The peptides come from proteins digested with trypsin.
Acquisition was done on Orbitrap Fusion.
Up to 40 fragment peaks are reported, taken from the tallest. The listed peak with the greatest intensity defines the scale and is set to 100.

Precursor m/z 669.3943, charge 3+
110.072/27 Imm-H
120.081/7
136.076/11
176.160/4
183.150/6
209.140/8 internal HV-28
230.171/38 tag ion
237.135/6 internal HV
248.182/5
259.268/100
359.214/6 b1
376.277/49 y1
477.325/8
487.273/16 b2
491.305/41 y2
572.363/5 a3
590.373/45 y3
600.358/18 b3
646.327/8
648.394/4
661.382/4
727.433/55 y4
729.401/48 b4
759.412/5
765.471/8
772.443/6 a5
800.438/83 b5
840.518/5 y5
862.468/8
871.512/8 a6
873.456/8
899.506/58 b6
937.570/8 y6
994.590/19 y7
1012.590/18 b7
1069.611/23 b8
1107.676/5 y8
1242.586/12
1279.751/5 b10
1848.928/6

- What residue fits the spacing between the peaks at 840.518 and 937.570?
  The gap amounts to 97.052; the matching residue is proline (P) at residue mass 97.053.

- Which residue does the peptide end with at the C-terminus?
  Lysine [K].

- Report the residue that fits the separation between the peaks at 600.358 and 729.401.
  It works out to 129.043, which fits glutamate (E) (residue mass 129.043).

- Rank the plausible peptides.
  [+229.1629]-EQIEAVIGPIHVDK[+229.1629]
Reliability: 0.99

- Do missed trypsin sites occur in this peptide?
  No missed cleavages.

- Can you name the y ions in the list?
  y1, y2, y3, y4, y5, y6, y7 and y8.

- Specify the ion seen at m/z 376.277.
  The signal at m/z 376.277 corresponds to y1, namely the last residue (K), charge 1+.